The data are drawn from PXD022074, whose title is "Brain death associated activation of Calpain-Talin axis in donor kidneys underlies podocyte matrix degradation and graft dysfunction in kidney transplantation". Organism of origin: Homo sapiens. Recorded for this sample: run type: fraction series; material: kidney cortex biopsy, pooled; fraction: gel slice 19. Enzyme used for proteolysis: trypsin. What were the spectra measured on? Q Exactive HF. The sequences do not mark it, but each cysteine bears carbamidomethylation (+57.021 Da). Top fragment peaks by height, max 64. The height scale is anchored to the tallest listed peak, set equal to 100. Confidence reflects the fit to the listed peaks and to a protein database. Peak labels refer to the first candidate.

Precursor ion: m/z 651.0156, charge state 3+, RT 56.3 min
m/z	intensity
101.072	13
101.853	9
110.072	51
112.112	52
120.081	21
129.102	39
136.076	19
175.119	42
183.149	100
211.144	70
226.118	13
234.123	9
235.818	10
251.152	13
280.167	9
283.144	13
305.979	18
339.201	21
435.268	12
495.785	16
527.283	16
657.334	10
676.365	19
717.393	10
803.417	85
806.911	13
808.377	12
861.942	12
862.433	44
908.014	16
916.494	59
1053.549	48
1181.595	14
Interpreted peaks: y1 +R (175.12) | y3 +FL (435.27) | y7 (803.42) | y8 +L (916.49) | y9 +H (1053.55) | y9++ (527.28) | y10 +Q (1181.60) | y12++ +GL (676.37) | y14++ +NF (806.91) | b2 +[Delta:H(2)C(2)]-IA (211.14) | b3 +Q (339.20) | b6 +NFG (657.33) | y15-H2O++ (861.94) | y15-NH3++ (862.43) | a1 (112.11) | a2 (183.15) | internal HL (251.15) | immonium Q (101.07) | immonium H (110.07) | immonium F (120.08)
What it could be:
#1 [Delta:H(2)C(2)]-IAQNFGLQHLSSGHFLR: 85%
Monoisotopic mass: 1950.0224 Da
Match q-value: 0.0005
From protein: Adenylate kinase 4, mitochondrial (AK4, P27144)
Measured neutral mass: 1950.025 Da